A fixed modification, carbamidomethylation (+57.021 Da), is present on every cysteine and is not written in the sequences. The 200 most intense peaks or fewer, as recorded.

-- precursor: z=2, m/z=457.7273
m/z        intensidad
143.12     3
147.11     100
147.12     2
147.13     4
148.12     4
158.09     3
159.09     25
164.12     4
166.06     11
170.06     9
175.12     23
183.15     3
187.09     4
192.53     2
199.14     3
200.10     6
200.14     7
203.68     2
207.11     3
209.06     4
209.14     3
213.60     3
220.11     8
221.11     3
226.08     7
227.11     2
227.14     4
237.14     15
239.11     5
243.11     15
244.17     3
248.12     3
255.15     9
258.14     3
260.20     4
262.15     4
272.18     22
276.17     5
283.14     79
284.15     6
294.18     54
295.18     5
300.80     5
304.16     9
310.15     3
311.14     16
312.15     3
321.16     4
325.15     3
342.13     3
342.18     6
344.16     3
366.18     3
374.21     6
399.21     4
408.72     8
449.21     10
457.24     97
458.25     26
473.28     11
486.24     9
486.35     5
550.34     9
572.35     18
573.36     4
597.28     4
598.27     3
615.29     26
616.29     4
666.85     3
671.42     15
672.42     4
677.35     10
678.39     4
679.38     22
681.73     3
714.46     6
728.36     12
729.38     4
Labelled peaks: 158.09 y1-NH3+, 159.09 Imm-W, 175.12 y1+, 262.15 y2+, 272.18 a2+, 399.21 y3+, 449.21 precursor-NH3++, 486.24 y4+, 597.28 y5-H2O+, 615.29 y5+, 616.29 y5+ isotope, 728.36 y6+
Match: WLESHSR (0.95)
Monoisotopic mass: 913.4406 Da
Precursor mass error: -0.6 ppm
Explained intensity: 17%
Bond coverage: 6 of 6
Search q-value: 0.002
Protein's organism: Rattus norvegicus
Measured neutral mass: 913.440 Da
Termini: one end was not made by the enzyme
Order taken from the database: none

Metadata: Organism of origin: Rattus norvegicus. Sample details: strain: Sprague-Dawley; material: liver; treatment: none (standard diet alone); dose: 0 mg/kg body weight; medium: standard diet; time: 12 weeks. Protease: trypsin. MS2 spectra: HCD, acquired on Q Exactive.